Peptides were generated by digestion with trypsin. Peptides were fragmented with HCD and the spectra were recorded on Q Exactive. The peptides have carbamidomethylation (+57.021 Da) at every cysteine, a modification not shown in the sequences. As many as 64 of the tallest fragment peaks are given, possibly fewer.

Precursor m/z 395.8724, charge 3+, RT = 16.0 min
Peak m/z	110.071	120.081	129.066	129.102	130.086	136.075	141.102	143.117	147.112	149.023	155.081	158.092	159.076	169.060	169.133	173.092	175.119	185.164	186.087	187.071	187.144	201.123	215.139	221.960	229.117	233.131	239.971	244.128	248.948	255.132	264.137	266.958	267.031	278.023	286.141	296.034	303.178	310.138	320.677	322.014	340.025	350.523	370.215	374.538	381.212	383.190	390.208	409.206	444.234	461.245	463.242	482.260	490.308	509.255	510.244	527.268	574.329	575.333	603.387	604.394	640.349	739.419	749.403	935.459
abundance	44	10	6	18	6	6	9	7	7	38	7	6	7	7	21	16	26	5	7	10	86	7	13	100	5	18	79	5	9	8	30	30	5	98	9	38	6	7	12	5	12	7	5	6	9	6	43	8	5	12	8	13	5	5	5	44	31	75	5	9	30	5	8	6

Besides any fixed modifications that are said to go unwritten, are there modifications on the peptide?
Yes; oxidation on M1.

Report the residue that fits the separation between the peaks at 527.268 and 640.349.
A residue mass of 113.084, that of leucine or isoleucine (L/I), matches the observed gap of 113.081.

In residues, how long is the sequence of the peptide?
10 amino acid residues.

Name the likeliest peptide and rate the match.
M[+15.9949]IDAVIHSQR - very high

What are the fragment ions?
* 110.071 = imm H
* 158.092 = y(1)-17
* 175.119 = y(1)
* 233.131 = a(2)
* 255.132 = y(4)-18^2+
* 264.137 = y(4)^2+
* 286.141 = int. DAV
* 303.178 = y(2)
* 320.677 = y(5)^2+
* 370.215 = y(6)^2+
* 374.538 = precursor-64^3+
* 383.190 = b(4)-64
* 390.208 = y(3)
* 463.242 = y(8)^2+
* 482.260 = b(5)-64
* 509.255 = y(4)-18
* 510.244 = y(4)-17
* 527.268 = y(4)
* 640.349 = y(5)
* 739.419 = y(6)

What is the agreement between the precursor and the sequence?
Calc. m/z 395.8730, error -1.5 ppm.

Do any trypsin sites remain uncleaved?
None were missed.

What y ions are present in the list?
y1, y2, y3, y4, y5, y6 and y8.

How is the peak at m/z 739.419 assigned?
m/z 739.419: y(6), the last 6 residues (VIHSQR), charge 1+.